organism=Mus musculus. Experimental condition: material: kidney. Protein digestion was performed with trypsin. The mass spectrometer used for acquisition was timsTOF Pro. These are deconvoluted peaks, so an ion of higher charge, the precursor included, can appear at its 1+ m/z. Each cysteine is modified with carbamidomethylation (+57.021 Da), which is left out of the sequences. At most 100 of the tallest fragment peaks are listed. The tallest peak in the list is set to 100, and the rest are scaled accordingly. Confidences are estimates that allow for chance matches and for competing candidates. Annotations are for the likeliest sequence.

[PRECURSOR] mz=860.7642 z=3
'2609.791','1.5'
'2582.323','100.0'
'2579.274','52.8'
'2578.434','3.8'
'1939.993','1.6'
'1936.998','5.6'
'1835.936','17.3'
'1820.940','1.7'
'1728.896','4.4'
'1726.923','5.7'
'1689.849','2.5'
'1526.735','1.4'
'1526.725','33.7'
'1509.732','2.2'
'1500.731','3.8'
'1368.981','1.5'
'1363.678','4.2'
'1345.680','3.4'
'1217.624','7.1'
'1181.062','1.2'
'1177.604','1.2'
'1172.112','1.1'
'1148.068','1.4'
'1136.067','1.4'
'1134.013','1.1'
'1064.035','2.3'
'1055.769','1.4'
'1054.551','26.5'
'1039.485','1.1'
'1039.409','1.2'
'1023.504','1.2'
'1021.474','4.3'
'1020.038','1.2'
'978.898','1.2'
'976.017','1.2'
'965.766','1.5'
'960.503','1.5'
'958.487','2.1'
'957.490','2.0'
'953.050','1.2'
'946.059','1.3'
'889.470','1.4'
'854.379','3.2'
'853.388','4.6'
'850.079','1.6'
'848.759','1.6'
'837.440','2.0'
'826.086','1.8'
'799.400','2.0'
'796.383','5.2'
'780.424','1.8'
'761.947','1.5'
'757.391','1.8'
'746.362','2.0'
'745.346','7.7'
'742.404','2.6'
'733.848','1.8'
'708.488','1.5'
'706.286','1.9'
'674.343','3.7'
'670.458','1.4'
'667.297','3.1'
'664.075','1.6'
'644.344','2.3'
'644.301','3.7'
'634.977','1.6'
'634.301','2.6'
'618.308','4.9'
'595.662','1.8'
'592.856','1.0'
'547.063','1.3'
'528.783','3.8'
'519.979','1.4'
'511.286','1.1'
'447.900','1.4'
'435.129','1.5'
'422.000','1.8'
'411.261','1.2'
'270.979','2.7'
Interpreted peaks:
PLVT internal 411.261
PAK[+86.0368]Q internal 511.286
b10(2+) 618.308
y5 644.301
b6 667.297
y6 745.346
b7 853.388
y8 957.490
y8 M+1 958.487
b9 1021.474
y9 1054.551
y10 1217.624
y11 1345.680
b11 1363.678
b12 1526.725
b15 1835.936
b16 1936.998
Candidates, best first:
- ETHADLWPAK[+86.0368]QYPLVTPNEER - 0.40
Observed mass: 2579.271 Da